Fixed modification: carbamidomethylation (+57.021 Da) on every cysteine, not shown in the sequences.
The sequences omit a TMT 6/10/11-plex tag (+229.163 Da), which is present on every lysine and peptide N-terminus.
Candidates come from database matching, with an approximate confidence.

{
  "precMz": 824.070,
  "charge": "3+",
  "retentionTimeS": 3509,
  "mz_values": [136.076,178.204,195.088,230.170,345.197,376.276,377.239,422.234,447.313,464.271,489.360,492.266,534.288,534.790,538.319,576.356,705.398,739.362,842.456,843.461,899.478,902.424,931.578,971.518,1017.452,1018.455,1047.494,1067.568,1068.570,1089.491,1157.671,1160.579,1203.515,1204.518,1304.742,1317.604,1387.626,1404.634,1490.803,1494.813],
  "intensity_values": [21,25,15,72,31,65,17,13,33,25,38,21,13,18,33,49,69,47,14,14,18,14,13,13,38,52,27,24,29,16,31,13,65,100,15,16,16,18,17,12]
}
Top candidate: FSGW[+31.9898]YDADLSPAGHEEAK [very likely, 90%]
Chemical formula: C105[13C]8H162N24[15N]2O36 | Intensity explained: 57% | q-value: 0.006 | Organism: Mus musculus | Measured neutral mass: 2469.188 Da
Peak annotations: 136.076 = Y immonium | 195.088 = int(GH) | 230.170 = whole tag | 376.276 = y1 | 377.239 = b1 | 447.313 = y2 | 464.271 = b2 | 534.288 = y8^2 | 576.356 = y3 | 705.398 = y4 | 739.362 = b4 | 842.456 = y5 | 843.461 = y5 M+1 | 899.478 = y6 | 902.424 = b5 | 1017.452 = b6 | 1047.494 = y17^2 | 1067.568 = y8 | 1068.570 = y8 M+1 | 1203.515 = b8

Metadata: Source organism: Mus musculus. The sample was digested using trypsin. Fragmentation: HCD; instrument: Orbitrap Fusion Lumos.